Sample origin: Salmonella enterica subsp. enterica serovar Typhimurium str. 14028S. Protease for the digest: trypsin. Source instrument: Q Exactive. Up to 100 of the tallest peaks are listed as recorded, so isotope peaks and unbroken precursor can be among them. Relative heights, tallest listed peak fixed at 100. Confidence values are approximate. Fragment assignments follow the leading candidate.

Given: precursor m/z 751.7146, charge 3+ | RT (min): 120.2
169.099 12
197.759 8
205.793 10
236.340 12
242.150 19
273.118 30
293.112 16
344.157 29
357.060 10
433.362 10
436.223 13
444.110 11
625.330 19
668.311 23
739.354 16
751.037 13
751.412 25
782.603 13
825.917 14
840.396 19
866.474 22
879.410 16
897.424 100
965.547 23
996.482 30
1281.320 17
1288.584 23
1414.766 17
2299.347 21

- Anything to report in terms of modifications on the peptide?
  No, none to report.

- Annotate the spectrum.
  * 169.099 = int(AP)
* 242.150 = int(LQ)
* 273.118 = b3
* 293.112 = int(YE)
* 344.157 = b4
* 436.223 = y4
* 625.330 = b7
* 668.311 = y6
* 739.354 = y7
* 840.396 = y8
* 866.474 = b9
* 879.410 = y9-H2O
* 897.424 = y9
* 965.547 = b10
* 996.482 = y10
* 1288.584 = y12

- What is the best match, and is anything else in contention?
  1. TGNAPAILQVYEVGTATMMASK (prob. 99%)

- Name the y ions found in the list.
  y4, y6, y7, y8, y9, y10 and y12.

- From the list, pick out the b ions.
  b3, b4, b7, b9 and b10.

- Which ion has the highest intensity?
  m/z 897.424 is y9: the last 9 residues (GTATMMASK), charge 1+.